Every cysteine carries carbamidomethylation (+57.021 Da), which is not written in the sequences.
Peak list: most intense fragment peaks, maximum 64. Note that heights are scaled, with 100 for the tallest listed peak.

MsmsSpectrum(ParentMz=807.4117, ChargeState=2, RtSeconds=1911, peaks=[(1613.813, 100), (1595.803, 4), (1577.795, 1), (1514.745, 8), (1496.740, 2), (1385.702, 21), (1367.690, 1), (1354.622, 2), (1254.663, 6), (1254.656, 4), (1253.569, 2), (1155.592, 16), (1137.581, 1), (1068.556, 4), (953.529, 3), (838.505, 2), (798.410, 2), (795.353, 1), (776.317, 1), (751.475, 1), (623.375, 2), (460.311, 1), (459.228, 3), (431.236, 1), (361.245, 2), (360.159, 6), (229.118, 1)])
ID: VEMVSDDSKYVTIK 0.99
Modifications: none
Explained intensity: 94%
Bond coverage: 12 of 13
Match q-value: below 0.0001
Observed mass: 1612.809 Da
Residues the ladder does not order: I13-K14
Identified fragments: b2+ = 229.118, b3+ = 360.159, y3+ = 361.245, a4+ = 431.236, b4+ = 459.228, y4+ = 460.311, y5+ = 623.375, y6+ = 751.475, b7+ = 776.317, precursor-H2O++ = 798.410, y7+ = 838.505, y8+ = 953.529, y9+ = 1068.556, y10-H2O+ = 1137.581, y10+ = 1155.592, b11+ = 1253.569, y11+ = 1254.656, b12+ = 1354.622, y12-H2O+ = 1367.690, y12+ = 1385.702, y13-H2O+ = 1496.740, y13+ = 1514.745, precursor+ = 1613.813

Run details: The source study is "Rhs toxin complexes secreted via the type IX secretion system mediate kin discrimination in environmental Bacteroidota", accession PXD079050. The sample was obtained from Chryseobacterium nematophagum. Sample details: material: culture supernatant (secreted proteins); genotype: wild type; time: overnight culture; extract: TCA precipitation. The proteins underwent trypsin digestion. Spectra from timsTOF HT.